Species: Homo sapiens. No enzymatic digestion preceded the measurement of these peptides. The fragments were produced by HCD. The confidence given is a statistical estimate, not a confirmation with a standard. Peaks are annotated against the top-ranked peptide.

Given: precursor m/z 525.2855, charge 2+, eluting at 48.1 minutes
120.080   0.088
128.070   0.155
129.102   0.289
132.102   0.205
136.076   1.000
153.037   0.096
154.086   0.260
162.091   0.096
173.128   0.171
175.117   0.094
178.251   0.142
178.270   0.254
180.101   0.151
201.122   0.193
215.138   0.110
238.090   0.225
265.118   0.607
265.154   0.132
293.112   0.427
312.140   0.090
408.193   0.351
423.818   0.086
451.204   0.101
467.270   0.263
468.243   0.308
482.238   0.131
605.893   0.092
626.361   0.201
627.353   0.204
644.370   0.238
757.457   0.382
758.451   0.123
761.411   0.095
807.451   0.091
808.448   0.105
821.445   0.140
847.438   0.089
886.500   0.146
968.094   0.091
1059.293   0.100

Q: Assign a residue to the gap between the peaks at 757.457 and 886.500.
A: The spacing comes out at 129.043. That corresponds to glutamate (E), residue mass 129.043.

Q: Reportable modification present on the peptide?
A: No, none to report.

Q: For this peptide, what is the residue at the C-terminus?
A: L/I, leucine or isoleucine.

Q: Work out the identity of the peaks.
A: 132.102 y1, 644.370 y6, 757.457 y7, 886.500 y8, 293.112 b2, 847.438 b7, 627.353 y6-NH3, 265.118 a2, 136.076 Y immonium

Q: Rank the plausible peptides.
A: {"YEIQKGQAL": "98%"}

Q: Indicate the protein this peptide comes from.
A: N-myc-interactor (NMI, Q13287), residues 98 to 106.

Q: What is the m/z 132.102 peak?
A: It is y1 at m/z 132.102: the last residue (L), charge 1+.

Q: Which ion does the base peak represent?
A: Assignment for m/z 136.076: Y immonium, i.e. the immonium ion of tyrosine.

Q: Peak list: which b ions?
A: b2 and b7.